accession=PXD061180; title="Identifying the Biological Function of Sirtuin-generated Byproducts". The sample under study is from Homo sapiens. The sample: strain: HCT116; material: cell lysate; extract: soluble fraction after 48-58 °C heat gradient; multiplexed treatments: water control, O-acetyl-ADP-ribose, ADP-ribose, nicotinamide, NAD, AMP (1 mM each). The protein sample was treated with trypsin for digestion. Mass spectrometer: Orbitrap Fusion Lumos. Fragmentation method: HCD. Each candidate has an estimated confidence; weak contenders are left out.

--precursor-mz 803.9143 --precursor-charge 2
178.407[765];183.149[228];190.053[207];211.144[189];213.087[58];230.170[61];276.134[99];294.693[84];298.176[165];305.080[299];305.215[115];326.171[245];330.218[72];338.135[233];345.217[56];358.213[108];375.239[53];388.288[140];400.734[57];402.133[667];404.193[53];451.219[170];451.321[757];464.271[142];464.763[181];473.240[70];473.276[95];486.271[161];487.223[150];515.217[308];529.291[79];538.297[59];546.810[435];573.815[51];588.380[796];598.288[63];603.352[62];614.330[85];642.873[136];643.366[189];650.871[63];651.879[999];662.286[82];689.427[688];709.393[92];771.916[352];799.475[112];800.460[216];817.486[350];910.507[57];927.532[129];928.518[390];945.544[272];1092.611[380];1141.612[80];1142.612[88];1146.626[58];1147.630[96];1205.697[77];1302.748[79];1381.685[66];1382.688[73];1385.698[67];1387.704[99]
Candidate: [Acetyl]-M[Oxidation]DPLFQQTHK[TMTpro]
ID confidence: 99%
Modified residues: acetylation on the N-terminus, oxidation on M1 and a TMTpro tag on K10 | Elemental formula: C65[13C]7H112N16[15N]2O21S | Monoisotopic mass: 1605.8146 Da | Error: -0.3 ppm | Intensity explained: 82% | Bond coverage: 9 of 9 | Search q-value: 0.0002
Ions assigned: int(PL-CO) 183.149 | b1 190.053 | int(PL) 211.144 | int(DP) 213.087 | int(FQ) 276.134 | b2 305.080 | intact tag 305.215 | int(DPL) 326.171 | b3-CH4SO 338.135 | int(PLF) 358.213 | b3 402.133 | int(FQQ) 404.193 | b4-CH4SO 451.219 | y1 451.321 | y5-H2O++ 464.271 | y5-NH3++ 464.763 | int(DPLF) 473.240 | y5++ 473.276 | int(PLFQ) 486.271 | a4 487.223 | b4 515.217 | y6-NH3++ 538.297 | y6++ 546.810 | y2 588.380 | b5-CH4SO 598.288 | y7++ 603.352 | int(PLFQQ) 614.330 | y8-H2O++ 642.873 | y8-NH3++ 643.366 | y8++ 651.879 | b5 662.286 | y3 689.427 | y9++ 709.393 | precursor-CH4SO++ 771.916 | y4-H2O 799.475 | y4-NH3 800.460 | y4 817.486 | y5-H2O 927.532 | y5-NH3 928.518 | y5 945.544 | y6 1092.611 | y7 1205.697 | y8 1302.748